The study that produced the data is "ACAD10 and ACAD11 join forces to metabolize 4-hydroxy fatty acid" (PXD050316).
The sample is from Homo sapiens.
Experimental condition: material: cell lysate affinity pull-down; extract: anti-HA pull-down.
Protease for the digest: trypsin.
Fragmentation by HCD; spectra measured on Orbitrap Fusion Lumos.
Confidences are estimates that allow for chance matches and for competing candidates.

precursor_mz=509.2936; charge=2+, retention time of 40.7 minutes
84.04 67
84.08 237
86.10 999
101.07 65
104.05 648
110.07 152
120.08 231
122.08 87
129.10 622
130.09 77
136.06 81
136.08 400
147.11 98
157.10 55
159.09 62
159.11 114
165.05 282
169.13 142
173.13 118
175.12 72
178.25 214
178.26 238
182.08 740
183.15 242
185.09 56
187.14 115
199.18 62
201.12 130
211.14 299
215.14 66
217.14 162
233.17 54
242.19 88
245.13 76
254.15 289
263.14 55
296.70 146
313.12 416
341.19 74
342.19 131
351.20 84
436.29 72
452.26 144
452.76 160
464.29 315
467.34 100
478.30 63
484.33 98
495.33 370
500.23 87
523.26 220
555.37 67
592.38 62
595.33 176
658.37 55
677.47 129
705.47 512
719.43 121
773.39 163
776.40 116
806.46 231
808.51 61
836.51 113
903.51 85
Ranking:
1. KIPGVPIMY: secure
Molecular formula: C49H80N10O11S | Backbone bonds with an ion: 5 of 8 | Protein: rRNA-processing protein FCF1 homolog (FCF1, Q9Y324) | Species: Homo sapiens | Measured neutral mass: 1016.573 Da | Peptide ends: one end was not made by the enzyme
Annotated peaks: {"86.10": "immonium L/I", "182.08": "y1+", "104.05": "immonium M", "129.10": "internal-GV-CO", "705.47": "b7+", "313.12": "y2+", "136.08": "immonium Y", "495.33": "b5+", "464.29": "internal-PGVPI", "211.14": "internal-IP", "254.15": "internal-PGV", "183.15": "internal-IP-CO", "84.08": "immonium K-NH3", "523.26": "y4+", "595.33": "internal-PGVPIM", "217.14": "internal-IM-CO", "296.70": "b6++", "342.19": "internal-PIM", "677.47": "a7+", "776.40": "y7+", "836.51": "b8+", "467.34": "a5+", "242.19": "b2+", "351.20": "internal-PGVP", "245.13": "internal-IM", "478.30": "b5-NH3+", "592.38": "b6+", "808.51": "a8+", "157.10": "internal-GV"}